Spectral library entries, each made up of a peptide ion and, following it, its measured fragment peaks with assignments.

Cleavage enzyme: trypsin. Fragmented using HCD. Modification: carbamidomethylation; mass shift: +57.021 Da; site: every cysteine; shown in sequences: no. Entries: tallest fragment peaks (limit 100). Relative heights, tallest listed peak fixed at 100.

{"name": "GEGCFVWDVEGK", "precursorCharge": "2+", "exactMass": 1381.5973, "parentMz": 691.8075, "m_z": [96.045, 101.072, 102.056, 104.053, 110.072, 120.081, 124.040, 127.087, 129.103, 130.066, 130.087, 133.043, 136.076, 141.066, 141.102, 147.113, 157.097, 159.077, 159.092, 169.061, 169.098, 169.134, 170.045, 173.129, 175.119, 185.165, 186.087, 186.124, 187.072, 187.108, 187.144, 190.065, 197.129, 199.181, 201.033, 201.124, 204.134, 205.099, 209.105, 213.160, 215.140, 216.099, 218.060, 219.149, 226.082, 227.175, 228.134, 229.119, 243.110, 244.094, 247.144, 258.145, 261.120, 274.119, 280.112, 284.161, 285.088, 302.114, 308.107, 313.116, 315.166, 322.155, 329.093, 333.124, 333.178, 334.138, 344.146, 346.138, 347.103, 350.150, 365.129, 369.086, 376.130, 401.184, 404.123, 407.178, 408.190, 432.246, 436.202, 502.232, 513.212, 530.221, 547.274, 548.260, 622.272, 646.371, 675.339, 689.342, 733.352, 788.424, 802.435, 832.421, 833.903, 869.509, 899.433, 979.487, 1002.556, 1032.569, 1171.658, 1196.534], "RelativeIntensity": [5, 20, 31, 9, 22, 89, 8, 5, 40, 14, 15, 32, 43, 40, 5, 28, 8, 54, 19, 7, 6, 9, 6, 24, 17, 9, 5, 11, 71, 11, 12, 14, 9, 6, 12, 19, 64, 6, 6, 6, 8, 7, 41, 14, 6, 5, 8, 7, 10, 22, 12, 7, 32, 19, 18, 6, 5, 24, 13, 6, 39, 7, 12, 8, 44, 5, 7, 5, 5, 11, 19, 13, 7, 26, 8, 6, 6, 44, 5, 6, 10, 14, 48, 19, 8, 16, 5, 5, 100, 5, 5, 57, 16, 28, 5, 49, 6, 7, 5, 16], "label": ["", "", "imm E", "", "", "imm F", "", "", "y1-18", "", "y1-17", "imm C(cam)", "", "", "", "y1", "", "a2", "imm W", "b2-18", "", "", "", "", "", "", "", "y2-18", "b2", "y2-17", "", "GC-28 internal", "", "", "", "VE-28 internal", "y2", "", "", "", "", "a3", "GC internal", "FV-28 internal", "b3-18", "", "", "VE internal", "", "b3", "FV internal", "", "", "WD-28 internal", "CF-28 internal", "", "", "WD internal", "CF internal", "", "y3-18", "", "EGC-18 internal", "", "y3", "", "DVE internal", "", "EGC internal", "", "GCF internal", "", "a4", "VWD internal", "b4", "CFV internal", "", "y4", "", "", "", "", "y5", "", "", "", "", "", "y6", "", "", "y7", "", "", "", "y8", "", "", "", "y10"]}
Estimated confidence: 99%

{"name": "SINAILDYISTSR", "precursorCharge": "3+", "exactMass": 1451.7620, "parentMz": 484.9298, "m_z": [102.047, 102.056, 103.055, 104.054, 110.072, 116.071, 119.050, 120.081, 129.102, 130.087, 136.076, 139.094, 143.118, 147.113, 150.030, 157.133, 158.093, 159.077, 165.054, 166.087, 169.134, 171.113, 173.129, 175.119, 177.103, 182.081, 183.112, 185.128, 186.088, 197.128, 199.053, 199.181, 201.124, 223.155, 245.126, 251.102, 251.150, 255.112, 262.151, 266.123, 281.162, 288.206, 294.179, 299.172, 310.216, 315.166, 319.500, 342.204, 363.199, 368.192, 386.202, 392.265, 402.210, 414.215, 425.221, 432.220, 433.213, 450.231, 499.286, 515.744, 563.316, 596.299, 611.287, 724.366, 726.380, 841.402, 850.171, 954.482], "RelativeIntensity": [3, 5, 4, 5, 21, 4, 4, 48, 13, 10, 74, 3, 5, 12, 4, 7, 19, 5, 4, 4, 4, 4, 50, 17, 5, 6, 3, 3, 17, 7, 3, 4, 18, 8, 8, 5, 10, 4, 6, 4, 4, 4, 4, 13, 4, 15, 4, 4, 13, 8, 19, 4, 4, 5, 4, 7, 4, 100, 5, 8, 15, 4, 5, 5, 9, 14, 4, 12], "label": ["", "", "", "", "", "", "", "", "", "", "imm Y", "", "", "", "", "AI-28 internal", "y1-17", "", "", "", "", "", "a2", "y1", "", "", "b2-18", "AI internal", "NA internal", "", "", "", "b2", "", "y2-17", "", "", "", "y2", "", "", "", "", "INA internal", "", "b3", "", "ILD internal", "y3", "b4-18", "b4", "", "", "", "", "y4-18", "", "y4", "b5", "", "y5", "", "", "", "y6", "y7", "", "y8"]}
Estimated confidence: 99%

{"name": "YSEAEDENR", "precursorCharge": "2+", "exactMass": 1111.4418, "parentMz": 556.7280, "m_z": [80.276, 84.045, 84.082, 86.097, 91.055, 102.055, 102.816, 110.071, 129.102, 130.086, 136.076, 158.093, 175.119, 178.086, 183.076, 199.071, 217.082, 223.108, 233.092, 234.984, 251.104, 272.135, 289.162, 310.176, 362.135, 418.204, 442.279, 500.184, 513.309, 529.627, 533.230, 662.273, 733.312, 862.359, 949.385], "RelativeIntensity": [3, 4, 6, 5, 10, 12, 3, 9, 4, 3, 100, 4, 11, 10, 4, 3, 7, 24, 10, 3, 7, 5, 10, 5, 7, 8, 9, 4, 3, 4, 14, 16, 27, 20, 27], "label": ["", "imm E-18", "", "", "", "imm E", "", "", "", "", "imm Y", "y1-17", "y1", "", "", "SE-18 internal", "SE internal", "a2", "b2-18", "", "b2", "y2-17", "y2", "", "b3-18", "y3", "", "", "", "", "y4", "y5", "y6", "y7", "y8"]}
Estimated confidence: 99%

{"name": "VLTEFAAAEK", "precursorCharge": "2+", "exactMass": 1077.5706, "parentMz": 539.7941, "m_z": [84.045, 84.082, 86.097, 87.056, 88.040, 96.270, 101.072, 102.056, 105.066, 110.072, 120.081, 129.066, 129.103, 130.087, 131.082, 136.076, 143.082, 147.113, 159.077, 167.082, 169.134, 171.113, 173.129, 175.119, 183.113, 185.092, 185.165, 187.144, 193.098, 197.129, 199.108, 201.087, 201.124, 203.103, 213.087, 213.160, 214.118, 215.139, 216.098, 219.113, 229.118, 231.097, 235.083, 240.134, 244.092, 252.109, 257.161, 258.145, 262.139, 275.171, 276.153, 283.140, 290.151, 296.197, 307.143, 311.173, 314.207, 326.172, 329.182, 330.147, 347.141, 347.193, 348.152, 355.161, 357.175, 373.186, 378.168, 390.199, 401.182, 418.229, 419.186, 429.736, 431.189, 449.203, 481.253, 488.246, 489.267, 492.249, 502.231, 503.288, 520.243, 530.787, 534.241, 573.265, 591.276, 616.374, 617.371, 636.336, 702.305, 747.398, 748.410, 765.378, 805.396, 848.417, 859.446, 866.425, 876.409, 961.499, 963.502, 979.510], "RelativeIntensity": [10, 8, 100, 3, 1, 1, 13, 4, 2, 6, 6, 1, 10, 7, 3, 8, 2, 11, 3, 1, 4, 2, 5, 1, 1, 1, 55, 2, 1, 3, 1, 2, 5, 7, 2, 19, 2, 4, 4, 2, 2, 9, 2, 2, 1, 5, 3, 9, 1, 5, 5, 2, 3, 2, 2, 2, 2, 1, 2, 1, 1, 9, 1, 1, 1, 1, 4, 3, 1, 9, 1, 1, 1, 3, 4, 2, 9, 1, 2, 3, 3, 1, 3, 3, 2, 2, 2, 15, 1, 2, 2, 7, 2, 1, 1, 26, 3, 1, 2, 4], "label": ["imm E-18", "imm K-17", "imm L/I", "", "", "", "", "imm E", "", "", "imm F", "", "y1-18", "y1-17", "", "", "AA internal", "y1", "", "", "", "", "", "", "", "", "a2", "LT-28 internal", "", "LT-18 internal", "", "AE internal", "", "TE-28 internal", "TE-18 internal", "b2", "AAA internal", "LT internal", "", "FA internal", "", "TE internal", "", "", "", "", "", "y2-18", "", "", "y2", "", "FAA internal", "b3-18", "", "", "b3", "", "y3-18", "", "", "y3", "", "", "", "", "TEF internal", "", "", "y4", "", "", "", "TEFA internal", "y9-18(2+)", "", "y5", "", "", "", "", "p-18(2+)", "", "", "", "", "", "y6", "", "", "", "y7", "", "y8-18", "", "y8", "", "y9-18", "", "y9"]}
Estimated confidence: 99%

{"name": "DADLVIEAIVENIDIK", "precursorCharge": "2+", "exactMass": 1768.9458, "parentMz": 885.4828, "m_z": [123.237, 129.102, 130.086, 136.075, 138.176, 147.113, 149.266, 153.747, 159.077, 175.119, 185.128, 185.165, 187.072, 187.144, 201.124, 212.548, 213.160, 226.083, 227.176, 228.135, 229.119, 230.114, 242.150, 244.094, 260.197, 266.639, 268.168, 272.172, 302.098, 314.172, 328.187, 343.161, 375.221, 387.189, 388.080, 413.239, 415.183, 514.250, 602.351, 716.338, 731.392, 769.407, 773.799, 826.390, 830.467, 870.313, 943.541, 1014.588, 1143.632, 1187.966, 1256.703, 1257.724, 1265.549], "RelativeIntensity": [3, 6, 5, 7, 4, 16, 4, 3, 9, 7, 4, 10, 20, 6, 12, 4, 10, 5, 7, 7, 14, 5, 4, 6, 17, 5, 6, 32, 100, 14, 8, 12, 9, 20, 6, 11, 63, 32, 15, 7, 13, 8, 7, 7, 22, 6, 10, 13, 28, 7, 34, 34, 8], "label": ["", "y1-18", "y1-17", "", "", "y1", "", "", "a2", "", "AI internal", "LV-28 internal", "b2", "", "DL-28 internal", "", "LV internal", "EN-18 internal", "", "NI internal", "DL internal", "", "", "EN internal", "y2", "", "", "", "b3", "IEA internal", "DLV internal", "VEN internal", "y3", "a4", "", "VIEA internal", "b4", "b5", "y5", "", "y6", "", "", "", "y7", "", "y8", "y9", "y10", "", "y11", "", ""]}
Estimated confidence: 99%